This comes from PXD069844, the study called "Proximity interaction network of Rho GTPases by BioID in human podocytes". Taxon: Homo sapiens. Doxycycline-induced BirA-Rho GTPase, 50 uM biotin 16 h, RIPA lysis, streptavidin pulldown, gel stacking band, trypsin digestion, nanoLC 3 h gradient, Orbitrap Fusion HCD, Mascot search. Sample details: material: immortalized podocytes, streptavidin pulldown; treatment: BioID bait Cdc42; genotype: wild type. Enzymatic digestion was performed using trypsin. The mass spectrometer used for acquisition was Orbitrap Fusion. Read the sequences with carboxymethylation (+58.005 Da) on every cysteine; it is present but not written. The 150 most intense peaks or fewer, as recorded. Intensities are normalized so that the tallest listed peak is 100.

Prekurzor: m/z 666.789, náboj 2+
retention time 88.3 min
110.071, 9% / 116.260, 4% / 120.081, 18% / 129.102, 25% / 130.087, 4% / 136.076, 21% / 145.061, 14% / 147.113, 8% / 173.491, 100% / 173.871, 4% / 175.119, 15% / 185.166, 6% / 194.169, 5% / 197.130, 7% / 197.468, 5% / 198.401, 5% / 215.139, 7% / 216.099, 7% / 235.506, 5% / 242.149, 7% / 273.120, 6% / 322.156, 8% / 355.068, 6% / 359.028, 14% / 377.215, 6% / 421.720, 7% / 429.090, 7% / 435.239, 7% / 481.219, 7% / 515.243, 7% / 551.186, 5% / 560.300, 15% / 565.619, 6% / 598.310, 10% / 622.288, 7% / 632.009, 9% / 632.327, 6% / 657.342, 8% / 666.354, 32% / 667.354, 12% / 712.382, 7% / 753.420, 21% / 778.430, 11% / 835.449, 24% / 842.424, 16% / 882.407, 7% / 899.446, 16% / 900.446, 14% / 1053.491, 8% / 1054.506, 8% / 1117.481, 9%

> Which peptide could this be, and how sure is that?
SGAGCGPFYLM[Oxidation]R (confident)

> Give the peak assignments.
- immonium F, 120.081
- immonium Y, 136.076
- b2, 145.061
- y1, 175.119
- b3, 216.099
- b4, 273.120
- y2, 322.156
- y6 2+, 421.720
- y3, 435.239
- y4, 598.310
- y6-CH4SO, 778.430
- y7-CH4SO, 835.449
- y6, 842.424
- y7, 899.446
- y7 isotope, 900.446
- y9-CH4SO, 1053.491
- y9, 1117.481

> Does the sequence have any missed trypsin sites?
No site was missed.

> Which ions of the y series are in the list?
y1, y2, y3, y4, y6, y7 and y9.

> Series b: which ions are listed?
b2, b3 and b4.